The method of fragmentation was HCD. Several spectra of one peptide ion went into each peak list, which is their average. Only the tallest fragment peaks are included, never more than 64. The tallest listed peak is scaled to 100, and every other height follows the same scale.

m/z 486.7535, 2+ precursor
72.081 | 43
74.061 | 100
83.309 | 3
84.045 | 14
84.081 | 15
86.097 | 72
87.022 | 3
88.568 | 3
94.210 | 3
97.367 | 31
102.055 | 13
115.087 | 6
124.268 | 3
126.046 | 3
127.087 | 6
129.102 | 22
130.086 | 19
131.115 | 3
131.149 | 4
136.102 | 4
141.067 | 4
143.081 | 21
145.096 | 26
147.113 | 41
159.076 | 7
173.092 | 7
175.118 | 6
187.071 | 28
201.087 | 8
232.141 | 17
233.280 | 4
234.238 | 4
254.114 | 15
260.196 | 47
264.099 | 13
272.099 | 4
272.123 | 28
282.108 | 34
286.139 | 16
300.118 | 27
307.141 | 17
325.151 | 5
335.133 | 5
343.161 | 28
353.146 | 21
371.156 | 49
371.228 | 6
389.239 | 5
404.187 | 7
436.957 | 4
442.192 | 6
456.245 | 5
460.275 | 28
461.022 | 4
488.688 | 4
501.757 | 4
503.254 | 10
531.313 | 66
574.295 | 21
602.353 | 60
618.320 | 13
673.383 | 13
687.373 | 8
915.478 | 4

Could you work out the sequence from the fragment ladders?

Precursor neutral mass is 971.492 Da (m/z 486.7535, charge state 2+).

With water plus a proton (19.018) as the starting point, the y ladder from the C-terminus reads:
y1 147.113: +128.095 = K
y2 260.196: +113.083 = L/I
y3 389.239: +129.043 = E
y4 460.275: +71.036 = A
y5 531.313: +71.038 = A
y6 602.353: +71.040 = A
y7 673.383: +71.030 = A
Step from the last y ion to MH+: 299.12 = an unread stretch

Stepping through the b ions from the N-terminus, beginning from a proton (1.007):
b? 300.118: +299.111 = an unread stretch
b? 371.156: +71.038 = A
b? 442.192: +71.036 = A

Result: (299.111 Da)AAAAELK, incomplete where a mass is shown. L stands for leucine or isoleucine, which have the same mass.

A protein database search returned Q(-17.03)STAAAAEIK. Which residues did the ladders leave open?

299.111: Q(-17.03)ST, 299.112 by calculation
Calculated mass 971.492 Da; observed 971.492 Da.

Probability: 99%
What each peak is:
imm T: 74.061
imm L/I: 86.097
y5: 531.313
y6: 602.353
b4: 371.156
y2: 260.196
y1: 147.113
b3-H2O: 282.108
y4: 460.275
a4: 343.161
a3: 272.123
b3: 300.118
int TA-CO: 145.096
y1-H2O: 129.102
int AA: 143.081
b4-H2O: 353.146
y1-NH3: 130.086
imm K-NH3: 84.081
a1: 84.045
y7: 673.383
imm E: 102.055
int AE: 201.087
int TA: 173.092
int AA-CO: 115.087
y3-H2O: 371.228
b5: 442.192
y3: 389.239